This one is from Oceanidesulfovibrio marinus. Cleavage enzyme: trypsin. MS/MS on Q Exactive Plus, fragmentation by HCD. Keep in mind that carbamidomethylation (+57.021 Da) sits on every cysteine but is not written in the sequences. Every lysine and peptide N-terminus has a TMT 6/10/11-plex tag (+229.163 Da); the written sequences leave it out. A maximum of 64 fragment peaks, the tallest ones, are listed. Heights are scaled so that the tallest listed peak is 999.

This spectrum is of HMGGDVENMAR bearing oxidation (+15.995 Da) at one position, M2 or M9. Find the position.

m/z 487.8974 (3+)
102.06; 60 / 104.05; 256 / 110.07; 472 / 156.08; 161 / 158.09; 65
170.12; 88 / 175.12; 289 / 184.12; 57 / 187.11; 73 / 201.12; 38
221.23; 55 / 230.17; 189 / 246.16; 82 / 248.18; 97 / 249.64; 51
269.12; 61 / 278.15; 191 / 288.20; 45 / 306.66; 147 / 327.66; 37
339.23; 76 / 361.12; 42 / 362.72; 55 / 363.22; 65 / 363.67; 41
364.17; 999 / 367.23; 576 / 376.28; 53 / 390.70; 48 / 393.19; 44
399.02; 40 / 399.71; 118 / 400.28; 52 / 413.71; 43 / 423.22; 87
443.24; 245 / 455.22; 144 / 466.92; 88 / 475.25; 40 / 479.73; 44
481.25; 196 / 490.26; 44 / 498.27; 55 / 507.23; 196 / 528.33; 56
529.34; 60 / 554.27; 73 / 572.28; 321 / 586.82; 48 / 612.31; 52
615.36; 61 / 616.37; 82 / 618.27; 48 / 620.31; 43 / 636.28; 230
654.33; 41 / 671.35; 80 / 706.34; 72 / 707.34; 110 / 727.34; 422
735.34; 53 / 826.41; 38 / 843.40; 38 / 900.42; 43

Supporting ion data: b(5)²⁺ at 364.17, y(5) at 636.28 and b(5) at 727.34. Fit: M9, not M2. The location is M9: HMGGDVENM(+15.99)AR.

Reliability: 0.99
Fragment matches:
175.12: y(1)
246.16: y(2)
393.19: y(3)
507.23: y(4)
636.28: y(5)
735.34: y(6)
367.23: b(1)
184.12: b(1)²⁺
498.27: b(2)
249.64: b(2)²⁺
278.15: b(3)²⁺
612.31: b(4)
306.66: b(4)²⁺
727.34: b(5)
364.17: b(5)²⁺
826.41: b(6)
413.71: b(6)²⁺
158.09: y(1)-NH3
443.24: y(4)-CH4SO
572.28: y(5)-CH4SO
618.27: y(5)-H2O
671.35: y(6)-CH4SO
900.42: y(9)-CH4SO
339.23: a(1)
361.12: int(MGGD)
102.06: imm. E
104.05: imm. M
110.07: imm. H
230.17: intact tag
Probable second peptide in the scan: GLQSHSESVER, charge 3, m/z 486.59; its peaks: b(2) 400.28, y(4) 490.26, b(3) 528.33, b(4) 615.36, y(6) 706.34, y(7) 843.40